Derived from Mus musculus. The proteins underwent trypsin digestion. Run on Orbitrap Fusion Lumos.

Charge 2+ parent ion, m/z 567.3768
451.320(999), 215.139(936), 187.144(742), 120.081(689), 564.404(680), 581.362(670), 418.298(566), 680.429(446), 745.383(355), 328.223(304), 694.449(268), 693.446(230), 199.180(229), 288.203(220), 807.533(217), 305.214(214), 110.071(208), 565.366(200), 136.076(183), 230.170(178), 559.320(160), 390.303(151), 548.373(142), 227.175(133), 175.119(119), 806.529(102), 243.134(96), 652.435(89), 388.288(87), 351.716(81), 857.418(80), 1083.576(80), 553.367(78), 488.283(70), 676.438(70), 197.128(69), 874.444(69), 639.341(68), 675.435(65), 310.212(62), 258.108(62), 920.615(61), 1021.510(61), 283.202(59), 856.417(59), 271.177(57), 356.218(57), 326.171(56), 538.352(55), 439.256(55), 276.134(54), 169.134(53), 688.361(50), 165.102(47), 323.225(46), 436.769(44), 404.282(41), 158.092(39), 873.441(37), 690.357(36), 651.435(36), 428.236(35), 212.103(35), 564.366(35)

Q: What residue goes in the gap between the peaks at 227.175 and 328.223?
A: The peaks are 101.048 apart, matching threonine (T) with residue mass 101.048.

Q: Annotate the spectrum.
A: y1+ (451.320) | y2+ (564.404) | y3+ (693.446) | y4+ (806.529) | b2+ (227.175) | b3+ (328.223) | y3-H2O+ (675.435) | b3-H2O+ (310.212) | a2+ (199.180) | int(IEI) (356.218) | cleaved tag (305.214)

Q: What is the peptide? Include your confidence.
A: ILTIEIK(+304.21) (prob. 90%) / ILTIELK(+304.21) (prob. 10%)
I/L variants: identical fragment masses.